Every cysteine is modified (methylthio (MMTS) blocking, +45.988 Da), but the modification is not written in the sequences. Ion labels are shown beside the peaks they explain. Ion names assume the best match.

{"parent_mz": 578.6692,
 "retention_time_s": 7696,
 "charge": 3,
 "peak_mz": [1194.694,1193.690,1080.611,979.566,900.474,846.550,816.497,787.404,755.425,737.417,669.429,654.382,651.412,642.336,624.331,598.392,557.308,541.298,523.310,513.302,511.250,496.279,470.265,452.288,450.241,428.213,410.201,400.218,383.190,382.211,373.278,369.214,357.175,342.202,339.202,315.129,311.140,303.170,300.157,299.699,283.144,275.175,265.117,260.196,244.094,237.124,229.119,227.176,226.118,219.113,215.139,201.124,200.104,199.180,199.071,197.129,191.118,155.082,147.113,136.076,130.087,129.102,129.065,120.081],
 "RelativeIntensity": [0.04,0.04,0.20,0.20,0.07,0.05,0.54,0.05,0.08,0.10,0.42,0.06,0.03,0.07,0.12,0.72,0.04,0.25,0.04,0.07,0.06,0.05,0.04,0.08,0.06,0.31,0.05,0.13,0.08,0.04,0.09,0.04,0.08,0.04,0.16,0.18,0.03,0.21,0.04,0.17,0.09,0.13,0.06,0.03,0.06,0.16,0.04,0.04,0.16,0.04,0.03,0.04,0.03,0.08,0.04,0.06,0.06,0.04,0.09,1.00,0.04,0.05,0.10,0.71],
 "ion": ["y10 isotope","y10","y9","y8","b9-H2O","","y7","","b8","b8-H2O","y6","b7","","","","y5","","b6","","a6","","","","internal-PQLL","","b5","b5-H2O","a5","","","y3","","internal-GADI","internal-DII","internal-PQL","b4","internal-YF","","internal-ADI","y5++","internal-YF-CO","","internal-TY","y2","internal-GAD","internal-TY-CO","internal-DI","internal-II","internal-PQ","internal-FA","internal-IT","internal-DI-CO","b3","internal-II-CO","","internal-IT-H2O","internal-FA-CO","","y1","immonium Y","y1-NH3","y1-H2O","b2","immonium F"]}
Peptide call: AGADIIITYFAPQLLK (0.99)
PTMs: none; Chemical formula: C83H132N18O22; Theoretical neutral mass: 1732.9764 Da; Mass error: +5.4 ppm; Taxon: Rattus norvegicus

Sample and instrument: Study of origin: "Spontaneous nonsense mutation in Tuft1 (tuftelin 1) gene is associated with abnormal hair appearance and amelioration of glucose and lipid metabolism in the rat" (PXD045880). Origin (species): Rattus norvegicus. Peptides were generated by digestion with trypsin. Fragment spectra were generated by HCD and measured on Orbitrap Exploris 480.